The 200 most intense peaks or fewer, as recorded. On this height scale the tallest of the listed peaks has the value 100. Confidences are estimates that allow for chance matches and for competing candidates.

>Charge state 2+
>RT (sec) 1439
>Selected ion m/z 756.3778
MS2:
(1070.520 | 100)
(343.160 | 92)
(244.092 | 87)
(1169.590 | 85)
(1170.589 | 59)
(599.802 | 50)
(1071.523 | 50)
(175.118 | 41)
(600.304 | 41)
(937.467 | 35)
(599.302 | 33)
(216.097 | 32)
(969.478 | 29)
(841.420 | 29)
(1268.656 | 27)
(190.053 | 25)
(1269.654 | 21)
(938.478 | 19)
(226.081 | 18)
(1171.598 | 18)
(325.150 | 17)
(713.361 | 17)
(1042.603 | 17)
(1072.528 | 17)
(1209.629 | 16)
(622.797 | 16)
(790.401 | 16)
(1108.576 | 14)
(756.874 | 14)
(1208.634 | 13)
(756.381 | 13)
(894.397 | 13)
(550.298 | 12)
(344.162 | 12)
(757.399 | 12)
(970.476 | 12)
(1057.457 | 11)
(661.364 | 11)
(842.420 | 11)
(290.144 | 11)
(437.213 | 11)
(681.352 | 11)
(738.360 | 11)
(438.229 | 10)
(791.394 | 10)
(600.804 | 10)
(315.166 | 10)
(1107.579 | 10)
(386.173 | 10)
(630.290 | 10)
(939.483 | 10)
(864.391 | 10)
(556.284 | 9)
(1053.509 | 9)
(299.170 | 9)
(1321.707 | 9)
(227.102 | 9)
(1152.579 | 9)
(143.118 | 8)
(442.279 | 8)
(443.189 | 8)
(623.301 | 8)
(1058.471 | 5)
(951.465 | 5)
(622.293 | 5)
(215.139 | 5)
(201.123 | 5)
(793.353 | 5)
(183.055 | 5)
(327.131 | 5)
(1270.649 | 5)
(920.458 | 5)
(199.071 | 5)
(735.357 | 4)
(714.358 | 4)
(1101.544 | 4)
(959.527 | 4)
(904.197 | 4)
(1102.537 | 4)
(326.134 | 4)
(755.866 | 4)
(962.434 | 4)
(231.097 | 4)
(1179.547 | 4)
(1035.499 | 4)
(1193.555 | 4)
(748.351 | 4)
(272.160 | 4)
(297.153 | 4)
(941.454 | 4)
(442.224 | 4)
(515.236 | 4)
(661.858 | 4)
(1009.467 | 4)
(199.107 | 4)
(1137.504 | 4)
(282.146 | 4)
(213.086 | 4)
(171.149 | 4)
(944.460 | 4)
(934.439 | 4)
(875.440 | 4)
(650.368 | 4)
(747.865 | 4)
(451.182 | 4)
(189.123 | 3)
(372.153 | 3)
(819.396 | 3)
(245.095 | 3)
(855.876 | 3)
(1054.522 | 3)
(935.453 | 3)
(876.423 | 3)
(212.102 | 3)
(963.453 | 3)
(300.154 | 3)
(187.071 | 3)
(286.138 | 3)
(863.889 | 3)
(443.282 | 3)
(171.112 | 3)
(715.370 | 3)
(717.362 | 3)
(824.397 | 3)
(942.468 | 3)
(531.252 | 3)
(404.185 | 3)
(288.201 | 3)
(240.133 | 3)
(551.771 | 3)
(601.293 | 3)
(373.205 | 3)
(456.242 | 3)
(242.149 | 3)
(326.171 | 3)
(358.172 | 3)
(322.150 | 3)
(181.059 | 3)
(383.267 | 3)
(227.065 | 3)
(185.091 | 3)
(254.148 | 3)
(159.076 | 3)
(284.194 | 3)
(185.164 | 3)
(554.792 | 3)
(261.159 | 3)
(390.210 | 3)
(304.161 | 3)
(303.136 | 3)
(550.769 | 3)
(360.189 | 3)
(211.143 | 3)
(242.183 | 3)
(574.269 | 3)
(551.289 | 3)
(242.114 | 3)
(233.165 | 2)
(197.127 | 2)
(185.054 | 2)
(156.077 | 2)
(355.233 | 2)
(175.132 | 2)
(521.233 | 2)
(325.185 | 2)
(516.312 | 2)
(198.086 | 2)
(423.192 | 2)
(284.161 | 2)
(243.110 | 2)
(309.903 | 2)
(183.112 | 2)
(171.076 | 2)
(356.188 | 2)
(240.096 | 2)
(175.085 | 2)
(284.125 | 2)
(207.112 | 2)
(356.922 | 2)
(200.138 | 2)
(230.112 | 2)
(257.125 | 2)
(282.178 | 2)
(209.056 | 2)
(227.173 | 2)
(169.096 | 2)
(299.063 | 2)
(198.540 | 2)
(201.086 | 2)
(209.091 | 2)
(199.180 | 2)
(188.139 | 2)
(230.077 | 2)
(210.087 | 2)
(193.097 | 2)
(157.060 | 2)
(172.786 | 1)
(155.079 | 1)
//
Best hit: NEVVTQQYLFDR (confident, 99%)
Modifications: none
Formula: C67H102N18O22
Error: -0.4 ppm
Matched intensity: 50%
Bond coverage: 10 of 11
Protein: Nardilysin (NRDC, O43847)
Residues: 1041-1052
Species: Homo sapiens
Observed mass: 1510.741 Da
Assignments: 175.118 y1, 290.144 y2, 437.213 y3, 550.298 y4, 713.361 y5, 841.420 y6, 969.478 y7, 1070.520 y8, 1169.590 y9, 1268.656 y10, 244.092 b2, 343.160 b3, 442.224 b4, 824.397 y6-NH3, 951.465 y7-H2O, 1053.509 y8-NH3, 1152.579 y9-NH3, 226.081 b2-H2O, 227.065 b2-NH3, 325.150 b3-H2O, 326.134 b3-NH3, 216.097 a2, 315.166 a3, 747.865 precursor-NH3++, 183.112 internal VT-H2O, 201.123 internal VT, 212.102 internal TQ-H2O, 230.112 internal TQ, 233.165 internal LF-CO, 257.125 internal QQ, 261.159 internal LF, 358.172 internal TQQ, 521.233 internal TQQY, 245.095 b2 isotope, 344.162 b3 isotope, 714.358 y5 isotope, 842.420 y6 isotope, 970.476 y7 isotope, 1071.523 y8 isotope, 1072.528 y8 2nd isotope, 1170.589 y9 isotope, 1171.598 y9 2nd isotope, 1269.654 y10 isotope, 1270.649 y10 2nd isotope

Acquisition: Sample from Homo sapiens. Protein amino groups acetylated, ubiquitin removed by USP2 catalytic core, freed lysine amines chemically tagged; ubiquitinated peptides isolated by COFRADIC fractionation; LC-MS/MS on Q Exactive. Experimental condition: run type: fraction series; strain: Jurkat; material: cell lysate; extract: ubiquitinated peptides (COFRADIC enrichment); method: Q Exactive. Acquired with HCD fragmentation.